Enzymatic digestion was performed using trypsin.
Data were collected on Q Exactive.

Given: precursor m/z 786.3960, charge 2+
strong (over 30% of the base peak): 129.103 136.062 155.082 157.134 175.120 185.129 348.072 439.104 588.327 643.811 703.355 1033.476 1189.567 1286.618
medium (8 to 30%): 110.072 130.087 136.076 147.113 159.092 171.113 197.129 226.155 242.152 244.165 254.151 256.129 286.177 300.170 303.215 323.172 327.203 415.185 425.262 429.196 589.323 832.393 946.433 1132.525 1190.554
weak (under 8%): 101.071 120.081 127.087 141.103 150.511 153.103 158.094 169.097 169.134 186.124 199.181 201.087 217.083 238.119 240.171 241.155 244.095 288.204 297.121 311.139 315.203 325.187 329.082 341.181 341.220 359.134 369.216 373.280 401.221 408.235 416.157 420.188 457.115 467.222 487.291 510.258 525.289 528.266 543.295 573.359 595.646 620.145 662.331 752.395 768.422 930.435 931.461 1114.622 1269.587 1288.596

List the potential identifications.
1. AITPGVSNEDYHIR (very strong)

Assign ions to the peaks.
1033.476 is y8; 185.129 is b2; 155.082 is internal PG; 588.327 is y4; 157.134 is a2; 175.120 is y1; 1286.618 is y11; 643.811 is y11^2+; 1189.567 is y10; 703.355 is y5; 946.433 is y7; 254.151 is internal PGV; 286.177 is b3; 110.072 is H immonium; 425.262 is y3; 832.393 is y6; 256.129 is internal TPG; 136.076 is Y immonium; 238.119 is internal TPG-18; 288.204 is y2; 1269.587 is y11-17; 158.094 is y1-17; 408.235 is y3-17; 127.087 is internal PG-28; 369.216 is internal ITPG; 341.181 is internal PGVS; 244.095 is internal NE; 416.157 is internal DYH

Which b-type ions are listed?
b2 and b3.

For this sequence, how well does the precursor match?
The computed m/z is 786.3943; the error is therefore +2.2 ppm.